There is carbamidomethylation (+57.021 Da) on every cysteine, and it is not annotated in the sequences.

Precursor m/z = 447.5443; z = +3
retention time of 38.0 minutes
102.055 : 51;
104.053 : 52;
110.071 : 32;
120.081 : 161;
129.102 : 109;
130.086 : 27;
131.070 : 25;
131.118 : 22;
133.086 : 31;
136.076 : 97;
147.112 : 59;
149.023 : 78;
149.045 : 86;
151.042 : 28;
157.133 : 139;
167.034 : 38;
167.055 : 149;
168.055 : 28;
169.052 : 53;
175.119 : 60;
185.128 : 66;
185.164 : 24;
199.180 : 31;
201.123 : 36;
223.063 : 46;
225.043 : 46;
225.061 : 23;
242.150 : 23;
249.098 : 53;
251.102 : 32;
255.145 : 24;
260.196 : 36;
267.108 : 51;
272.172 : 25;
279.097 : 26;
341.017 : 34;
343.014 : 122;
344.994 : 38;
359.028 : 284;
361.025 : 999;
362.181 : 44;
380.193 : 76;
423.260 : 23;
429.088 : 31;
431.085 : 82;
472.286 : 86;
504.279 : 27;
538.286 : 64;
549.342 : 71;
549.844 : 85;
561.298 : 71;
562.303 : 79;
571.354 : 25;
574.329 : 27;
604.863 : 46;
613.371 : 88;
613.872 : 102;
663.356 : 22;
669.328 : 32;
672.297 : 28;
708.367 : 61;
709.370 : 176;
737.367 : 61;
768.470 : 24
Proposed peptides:
* EHLYEMDYLK (prob. 99%)
Mods: none
Formula: C61H89N13O19S
Calculated monoisotopic mass: 1339.6118 Da
Error: -0.6 ppm
Intensity explained: 17%
Cleavages seen: 7 of 9
From protein: Protein translocase subunit SecA 1 (secA1, P9WGP5)
Protein positions: 781-790
Organism: Mycobacterium tuberculosis
Order taken from the database: E1-H2, Y4-E5
Fragment matches:
129.102	y1-H2O
136.076	imm Y
380.193	b3
538.286	y4
147.112	y1
249.098	b2-H2O
104.053	imm M
267.108	b2
102.055	a1
362.181	b3-H2O
260.196	y2
110.071	imm H
669.328	y5
672.297	b5
130.086	y1-NH3
423.260	y3

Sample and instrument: Organisms in this study: Homo sapiens and Mycobacterium tuberculosis H37Rv. Experimental condition: material: exhaled breath condensate; extract: total protein, trypsin digest. Enzymatic digestion was performed using trypsin. Spectra were acquired on Q Exactive HF-X.